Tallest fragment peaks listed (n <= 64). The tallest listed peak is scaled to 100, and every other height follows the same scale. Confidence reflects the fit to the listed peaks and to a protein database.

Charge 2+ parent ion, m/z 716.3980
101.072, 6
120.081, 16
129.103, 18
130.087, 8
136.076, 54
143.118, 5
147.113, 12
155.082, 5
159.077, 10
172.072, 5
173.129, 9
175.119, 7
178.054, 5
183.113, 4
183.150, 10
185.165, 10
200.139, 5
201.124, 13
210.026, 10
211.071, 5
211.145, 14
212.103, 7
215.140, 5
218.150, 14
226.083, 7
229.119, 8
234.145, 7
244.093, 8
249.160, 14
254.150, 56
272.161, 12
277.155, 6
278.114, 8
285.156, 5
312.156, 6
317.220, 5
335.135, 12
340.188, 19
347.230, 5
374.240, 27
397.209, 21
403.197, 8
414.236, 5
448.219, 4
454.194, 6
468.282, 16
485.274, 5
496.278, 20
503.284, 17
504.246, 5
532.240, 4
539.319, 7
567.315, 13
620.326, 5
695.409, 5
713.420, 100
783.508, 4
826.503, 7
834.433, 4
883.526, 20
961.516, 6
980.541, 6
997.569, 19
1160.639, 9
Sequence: ASLYNGLPLEGVAK 99%
Modified residues: none
Calculated monoisotopic mass: 1430.7769 Da
Matched intensity: 74%
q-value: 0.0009
Precursor neutral mass: 1430.781 Da
Peak labels:
147.113	y1
218.150	y2
317.220	y3
374.240	y4
503.284	y5
713.420	y7
826.503	y8
883.526	y9
997.569	y10
1160.639	y11
159.077	b2
272.161	b3
129.103	y1-H2O
130.087	y1-NH3
200.139	y2-H2O
201.124	y2-NH3
485.274	y5-H2O
695.409	y7-H2O
980.541	y10-NH3
254.150	b3-H2O
532.240	b5-NH3
172.072	internal NG
183.150	internal LP-CO
211.145	internal LP
249.160	internal LY-CO
277.155	internal LY
278.114	internal YN
285.156	internal NGL
335.135	internal YNG
340.188	internal PLE
397.209	internal PLEG
448.219	internal LYNG
496.278	internal PLEGV
567.315	internal PLEGVA
136.076	imm(Y)

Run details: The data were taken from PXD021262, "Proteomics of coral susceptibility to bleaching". Recorded for this sample: organism: Montipora capitata; material: coral tissue and skeletal matrix. The enzyme used for digestion was trypsin. Mass spectrometer: Q Exactive. Fragmentation method: HCD.